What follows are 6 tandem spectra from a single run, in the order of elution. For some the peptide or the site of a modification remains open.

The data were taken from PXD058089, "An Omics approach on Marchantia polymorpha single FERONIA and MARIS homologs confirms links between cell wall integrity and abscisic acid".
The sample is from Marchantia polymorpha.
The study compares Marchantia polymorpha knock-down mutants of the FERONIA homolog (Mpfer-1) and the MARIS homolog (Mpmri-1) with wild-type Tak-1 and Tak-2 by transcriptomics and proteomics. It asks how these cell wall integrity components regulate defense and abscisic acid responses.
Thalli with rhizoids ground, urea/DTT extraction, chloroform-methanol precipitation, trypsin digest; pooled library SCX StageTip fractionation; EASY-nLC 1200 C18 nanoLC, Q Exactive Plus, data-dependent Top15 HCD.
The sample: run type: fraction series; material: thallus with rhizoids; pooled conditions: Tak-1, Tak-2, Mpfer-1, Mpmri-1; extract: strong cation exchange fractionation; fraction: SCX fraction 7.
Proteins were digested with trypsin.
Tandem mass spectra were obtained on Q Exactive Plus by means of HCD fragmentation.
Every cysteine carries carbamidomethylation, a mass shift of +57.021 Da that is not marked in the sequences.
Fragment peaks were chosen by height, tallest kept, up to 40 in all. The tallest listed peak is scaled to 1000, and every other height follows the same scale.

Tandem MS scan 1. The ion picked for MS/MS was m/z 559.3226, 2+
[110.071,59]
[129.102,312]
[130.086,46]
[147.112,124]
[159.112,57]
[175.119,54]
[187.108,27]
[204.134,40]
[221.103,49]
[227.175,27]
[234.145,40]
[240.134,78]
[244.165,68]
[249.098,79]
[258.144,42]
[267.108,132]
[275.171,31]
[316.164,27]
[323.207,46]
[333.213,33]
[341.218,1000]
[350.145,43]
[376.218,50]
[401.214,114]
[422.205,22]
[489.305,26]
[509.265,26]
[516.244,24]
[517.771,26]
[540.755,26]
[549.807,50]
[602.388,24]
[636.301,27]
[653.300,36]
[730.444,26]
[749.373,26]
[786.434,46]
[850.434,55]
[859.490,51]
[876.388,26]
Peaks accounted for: none
Possible identities: none found

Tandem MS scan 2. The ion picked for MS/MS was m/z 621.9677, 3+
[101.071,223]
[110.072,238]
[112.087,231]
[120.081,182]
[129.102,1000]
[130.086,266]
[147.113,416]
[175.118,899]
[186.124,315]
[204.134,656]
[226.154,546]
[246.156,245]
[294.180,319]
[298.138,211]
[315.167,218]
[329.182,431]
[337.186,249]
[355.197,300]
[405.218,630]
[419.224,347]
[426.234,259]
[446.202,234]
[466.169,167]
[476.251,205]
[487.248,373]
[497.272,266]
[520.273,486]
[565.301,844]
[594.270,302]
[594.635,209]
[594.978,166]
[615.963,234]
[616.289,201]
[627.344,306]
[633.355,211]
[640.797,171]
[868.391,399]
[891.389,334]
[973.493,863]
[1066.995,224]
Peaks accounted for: none
Possible identities: unassigned

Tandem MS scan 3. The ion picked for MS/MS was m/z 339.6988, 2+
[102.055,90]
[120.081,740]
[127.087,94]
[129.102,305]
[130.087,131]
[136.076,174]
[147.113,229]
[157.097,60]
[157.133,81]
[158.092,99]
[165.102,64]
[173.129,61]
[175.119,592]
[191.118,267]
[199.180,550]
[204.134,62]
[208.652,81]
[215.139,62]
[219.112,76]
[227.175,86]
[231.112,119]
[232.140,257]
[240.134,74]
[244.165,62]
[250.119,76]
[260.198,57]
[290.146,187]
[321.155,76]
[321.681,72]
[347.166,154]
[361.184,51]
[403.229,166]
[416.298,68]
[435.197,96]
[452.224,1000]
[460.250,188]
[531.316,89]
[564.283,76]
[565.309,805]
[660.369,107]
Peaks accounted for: none
Possible identities: unidentified

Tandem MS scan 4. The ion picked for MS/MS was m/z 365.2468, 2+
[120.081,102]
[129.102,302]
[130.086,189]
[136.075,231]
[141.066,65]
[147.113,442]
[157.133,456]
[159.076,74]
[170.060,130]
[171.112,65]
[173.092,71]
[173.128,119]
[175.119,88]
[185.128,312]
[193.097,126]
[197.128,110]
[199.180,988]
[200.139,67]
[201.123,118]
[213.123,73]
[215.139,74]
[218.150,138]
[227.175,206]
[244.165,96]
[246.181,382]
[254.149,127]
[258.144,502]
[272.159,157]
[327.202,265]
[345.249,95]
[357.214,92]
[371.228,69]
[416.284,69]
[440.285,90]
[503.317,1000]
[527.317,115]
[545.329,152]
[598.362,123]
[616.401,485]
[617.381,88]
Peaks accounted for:
- 147.113: y1 +K
- 246.181: y2 +V
- 345.249: y3 +V
- 416.284: y4 +A
- 503.317: y5 +S
- 616.401: y6 +L
- 227.175: b2 +LL
- 129.102: y1-H2O
- 130.086: y1-NH3
- 199.180: a2
- 141.066: internal SA-H2O
- 159.076: internal SA
- 171.112: internal AV
- 173.128: internal LS-CO
- 201.123: internal LS
- 254.149: internal LSA-H2O
- 258.144: internal SAV
- 272.159: internal LSA
- 357.214: internal SAVV
- 371.228: internal LSAV
Possible identities:
#1 LLSAVVK, 98%
Mods: none
Elemental formula: C34H64N8O9
Explained intensity: 66%

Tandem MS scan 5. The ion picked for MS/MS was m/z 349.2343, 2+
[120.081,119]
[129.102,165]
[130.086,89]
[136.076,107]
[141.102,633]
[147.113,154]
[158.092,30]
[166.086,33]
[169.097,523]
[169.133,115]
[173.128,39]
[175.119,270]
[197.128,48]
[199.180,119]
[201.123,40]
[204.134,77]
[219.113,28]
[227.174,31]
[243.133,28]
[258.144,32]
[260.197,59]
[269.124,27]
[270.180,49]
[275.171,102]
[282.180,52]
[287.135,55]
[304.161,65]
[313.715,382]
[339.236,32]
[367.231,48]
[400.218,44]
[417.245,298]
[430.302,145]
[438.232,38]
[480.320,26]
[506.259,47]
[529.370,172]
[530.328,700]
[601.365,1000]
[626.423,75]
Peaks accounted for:
- 147.113: y1 +K
- 260.197: y2 +L
- 430.302: y4 +GL
- 529.370: y5 +V
- 626.423: y6 +P
- 313.715: y6²⁺
- 169.097: b2 +AP
- 129.102: y1-H2O
- 130.086: y1-NH3
- 141.102: a2
- 270.180: internal VGL
- 367.231: internal PVGL
- 480.320: internal PVGLL
Possible identities:
#1 APVGLLK, 85%
Mods: none
Elemental formula: C33H60N8O8
Explained intensity: 41%

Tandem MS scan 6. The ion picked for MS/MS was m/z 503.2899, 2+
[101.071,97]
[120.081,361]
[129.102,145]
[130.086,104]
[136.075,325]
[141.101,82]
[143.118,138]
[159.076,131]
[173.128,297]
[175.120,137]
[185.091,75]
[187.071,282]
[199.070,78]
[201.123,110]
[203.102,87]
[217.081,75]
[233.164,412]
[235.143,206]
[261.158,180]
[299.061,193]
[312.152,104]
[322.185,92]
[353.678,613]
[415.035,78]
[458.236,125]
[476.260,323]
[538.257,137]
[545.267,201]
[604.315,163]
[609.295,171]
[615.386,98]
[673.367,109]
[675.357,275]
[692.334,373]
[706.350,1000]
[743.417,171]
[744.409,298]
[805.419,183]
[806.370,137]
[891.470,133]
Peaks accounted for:
- 261.158: y2 +NK
- 615.386: y5 +LLQ
- 129.102: y1-H2O
- 130.086: y1-NH3
- 235.143: a2
- 101.071: immonium Q
- 136.075: immonium Y
Possible identities:
#1 VYQLLQNK, 40%